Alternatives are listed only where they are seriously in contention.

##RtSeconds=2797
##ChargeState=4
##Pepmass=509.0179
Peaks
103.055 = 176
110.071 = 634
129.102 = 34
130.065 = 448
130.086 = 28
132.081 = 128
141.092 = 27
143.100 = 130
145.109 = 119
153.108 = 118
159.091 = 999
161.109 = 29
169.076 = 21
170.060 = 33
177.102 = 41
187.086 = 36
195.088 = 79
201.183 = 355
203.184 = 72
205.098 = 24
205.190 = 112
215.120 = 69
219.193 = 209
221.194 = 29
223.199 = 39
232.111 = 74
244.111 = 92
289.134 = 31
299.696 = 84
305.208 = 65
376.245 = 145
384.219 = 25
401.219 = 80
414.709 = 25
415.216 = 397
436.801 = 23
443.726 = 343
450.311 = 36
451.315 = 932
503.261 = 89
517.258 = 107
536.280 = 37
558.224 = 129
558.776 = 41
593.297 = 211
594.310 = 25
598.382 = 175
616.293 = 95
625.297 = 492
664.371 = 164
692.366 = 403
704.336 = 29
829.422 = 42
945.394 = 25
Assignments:
m/z 451.315: y(1)
m/z 598.382: y(2)
m/z 299.696: y(2)(2+)
m/z 376.245: b(1)
m/z 536.280: b(2)
m/z 593.297: b(3)
m/z 692.366: b(4)
m/z 829.422: b(5)
m/z 415.216: b(5)(2+)
m/z 443.726: b(6)(2+)
m/z 517.258: b(7)(2+)
m/z 625.297: b(9)(2+)
m/z 384.219: y(3)-17(2+)
m/z 594.310: y(7)-17(2+)
m/z 558.776: b(8)-18(2+)
m/z 616.293: b(9)-18(2+)
m/z 664.371: a(4)
m/z 177.102: GF-28 internal
m/z 195.088: HG internal
m/z 205.098: GF internal
m/z 110.071: H immonium
m/z 159.091: W immonium
m/z 305.208: tag ion
Assignment: [iTRAQ8plex]-AC[Carbamidomethyl]GVHGFTDWFK[iTRAQ8plex] (almost certain)
Mods: an iTRAQ 8-plex tag on the N-terminus, carbamidomethylation on C2 and an iTRAQ 8-plex tag on K12 | Calculated monoisotopic mass: 2032.0450 Da | Precursor error: -1.2 ppm | Bonds covered: 10 of 11 | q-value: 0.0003 | Observed mass: 2032.042 Da | Stretches of unproven order: T8-D9

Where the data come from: The digesting enzyme was trypsin. Spectrometer: Q Exactive.